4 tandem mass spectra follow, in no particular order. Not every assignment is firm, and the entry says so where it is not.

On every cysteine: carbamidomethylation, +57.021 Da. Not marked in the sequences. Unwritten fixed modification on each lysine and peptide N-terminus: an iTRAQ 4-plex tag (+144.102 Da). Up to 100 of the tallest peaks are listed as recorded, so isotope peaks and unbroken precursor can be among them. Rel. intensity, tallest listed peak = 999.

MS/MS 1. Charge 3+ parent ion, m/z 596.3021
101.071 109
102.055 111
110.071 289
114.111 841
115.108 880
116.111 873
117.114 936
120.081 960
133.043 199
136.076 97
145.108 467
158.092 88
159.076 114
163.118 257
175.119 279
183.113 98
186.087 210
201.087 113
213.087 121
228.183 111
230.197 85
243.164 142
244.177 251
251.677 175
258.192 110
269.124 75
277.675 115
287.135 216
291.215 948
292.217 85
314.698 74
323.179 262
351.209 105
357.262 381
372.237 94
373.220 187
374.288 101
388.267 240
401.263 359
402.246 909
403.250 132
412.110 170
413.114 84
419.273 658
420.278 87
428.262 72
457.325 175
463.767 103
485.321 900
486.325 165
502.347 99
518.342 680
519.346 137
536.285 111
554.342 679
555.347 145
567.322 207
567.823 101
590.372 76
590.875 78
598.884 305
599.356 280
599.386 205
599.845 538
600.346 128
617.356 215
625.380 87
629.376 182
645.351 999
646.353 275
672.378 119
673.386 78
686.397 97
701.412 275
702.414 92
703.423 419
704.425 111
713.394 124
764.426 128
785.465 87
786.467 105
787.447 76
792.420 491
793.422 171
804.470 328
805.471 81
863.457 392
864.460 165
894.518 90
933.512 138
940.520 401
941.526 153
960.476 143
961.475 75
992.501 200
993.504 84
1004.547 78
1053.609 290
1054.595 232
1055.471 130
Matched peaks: y1 = 175.119, b1 = 258.192, b2 = 372.237, b3 = 485.321, b4 = 645.351, y1-NH3 = 158.092, a1 = 230.197, a3 = 457.325, a4 = 617.356, imm. E = 102.055, imm. H = 110.071, imm. C(cam) = 133.043, whole tag = 145.108, reporter = 114.111, reporter = 115.108, reporter = 116.111, reporter = 117.114, b3 iso1 = 486.325, b4 iso1 = 646.353
Hits:
* LNLCEDGPCHKR (confidence 35%)
* anything else (confidence 65%)

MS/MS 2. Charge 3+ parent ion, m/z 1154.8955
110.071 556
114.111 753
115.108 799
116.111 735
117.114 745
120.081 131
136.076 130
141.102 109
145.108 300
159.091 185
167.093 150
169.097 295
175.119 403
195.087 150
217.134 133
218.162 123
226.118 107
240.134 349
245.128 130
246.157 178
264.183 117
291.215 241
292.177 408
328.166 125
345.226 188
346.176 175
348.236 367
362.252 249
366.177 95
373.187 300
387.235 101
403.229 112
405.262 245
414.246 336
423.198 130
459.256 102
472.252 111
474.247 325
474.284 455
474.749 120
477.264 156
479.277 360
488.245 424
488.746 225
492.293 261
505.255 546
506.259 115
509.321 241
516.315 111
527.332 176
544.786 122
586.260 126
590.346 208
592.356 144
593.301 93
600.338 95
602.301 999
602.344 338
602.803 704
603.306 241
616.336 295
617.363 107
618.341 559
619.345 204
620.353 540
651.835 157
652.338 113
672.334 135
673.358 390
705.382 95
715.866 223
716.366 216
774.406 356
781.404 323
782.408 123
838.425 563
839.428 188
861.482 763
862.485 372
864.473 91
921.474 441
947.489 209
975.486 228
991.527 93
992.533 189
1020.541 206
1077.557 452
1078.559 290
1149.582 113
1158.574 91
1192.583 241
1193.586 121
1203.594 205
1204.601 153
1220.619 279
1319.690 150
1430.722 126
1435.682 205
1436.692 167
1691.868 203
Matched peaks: no ion series assigned
Hits: no reliable match

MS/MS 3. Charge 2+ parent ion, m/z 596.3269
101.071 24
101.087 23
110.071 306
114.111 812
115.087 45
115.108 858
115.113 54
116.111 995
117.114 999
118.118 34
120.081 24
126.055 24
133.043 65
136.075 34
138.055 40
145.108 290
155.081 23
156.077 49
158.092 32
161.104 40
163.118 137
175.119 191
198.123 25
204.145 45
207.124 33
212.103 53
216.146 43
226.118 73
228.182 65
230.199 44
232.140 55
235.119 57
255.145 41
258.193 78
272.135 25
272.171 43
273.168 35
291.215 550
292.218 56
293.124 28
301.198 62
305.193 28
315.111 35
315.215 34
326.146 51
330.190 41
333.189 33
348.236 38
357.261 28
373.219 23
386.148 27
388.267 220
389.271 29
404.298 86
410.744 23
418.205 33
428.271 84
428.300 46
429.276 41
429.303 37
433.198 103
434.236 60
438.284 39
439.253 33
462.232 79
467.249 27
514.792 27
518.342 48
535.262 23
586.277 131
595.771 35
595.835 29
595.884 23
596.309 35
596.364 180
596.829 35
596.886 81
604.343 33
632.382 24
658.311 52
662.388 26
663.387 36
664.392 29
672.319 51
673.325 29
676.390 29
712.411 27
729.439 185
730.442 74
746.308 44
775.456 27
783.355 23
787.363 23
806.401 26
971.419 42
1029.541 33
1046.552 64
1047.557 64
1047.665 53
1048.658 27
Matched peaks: y1 = 291.215, y2 = 388.267, y4 = 604.343, y6 = 806.401, b1 = 258.193, b5-NH3 = 658.311, b6-NH3 = 787.363, a1 = 230.199, imm. Q = 101.071, whole tag = 145.108, reporter = 114.111, reporter = 115.108, reporter = 115.113, reporter = 116.111, reporter = 117.114, reporter iso1 = 118.118, y1 iso1 = 292.218, y2 iso1 = 389.271
Hits:
* LQSDSEPK (confidence 60%)
* anything else (confidence 40%)

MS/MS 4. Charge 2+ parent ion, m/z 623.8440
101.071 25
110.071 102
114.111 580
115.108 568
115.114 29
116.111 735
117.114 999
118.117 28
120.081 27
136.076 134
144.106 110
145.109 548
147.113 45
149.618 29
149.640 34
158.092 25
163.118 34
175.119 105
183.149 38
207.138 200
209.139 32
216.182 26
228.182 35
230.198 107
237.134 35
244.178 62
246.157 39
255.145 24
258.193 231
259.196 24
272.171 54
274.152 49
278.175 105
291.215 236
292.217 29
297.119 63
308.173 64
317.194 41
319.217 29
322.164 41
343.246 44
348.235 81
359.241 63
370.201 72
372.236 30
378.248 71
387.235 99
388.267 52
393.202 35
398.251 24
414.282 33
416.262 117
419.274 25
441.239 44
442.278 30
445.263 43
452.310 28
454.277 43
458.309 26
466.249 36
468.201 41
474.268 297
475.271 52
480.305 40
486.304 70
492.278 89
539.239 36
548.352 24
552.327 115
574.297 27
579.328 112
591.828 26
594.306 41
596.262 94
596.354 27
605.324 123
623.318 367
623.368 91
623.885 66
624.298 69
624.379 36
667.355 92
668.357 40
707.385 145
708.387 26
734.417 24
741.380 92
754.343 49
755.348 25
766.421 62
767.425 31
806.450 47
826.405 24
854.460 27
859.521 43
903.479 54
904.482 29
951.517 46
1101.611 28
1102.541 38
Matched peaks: no ion series assigned
Hits: none found

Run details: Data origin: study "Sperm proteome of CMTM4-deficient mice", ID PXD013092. Source species: Mus musculus. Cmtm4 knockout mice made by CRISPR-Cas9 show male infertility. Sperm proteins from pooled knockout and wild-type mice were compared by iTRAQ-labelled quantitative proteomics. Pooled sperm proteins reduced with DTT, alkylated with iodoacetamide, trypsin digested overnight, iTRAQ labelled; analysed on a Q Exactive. Recorded for this sample: material: sperm; itraq mix: Cmtm4 knockout and wild type. Protease: trypsin. Measurements were performed with Q Exactive as the instrument.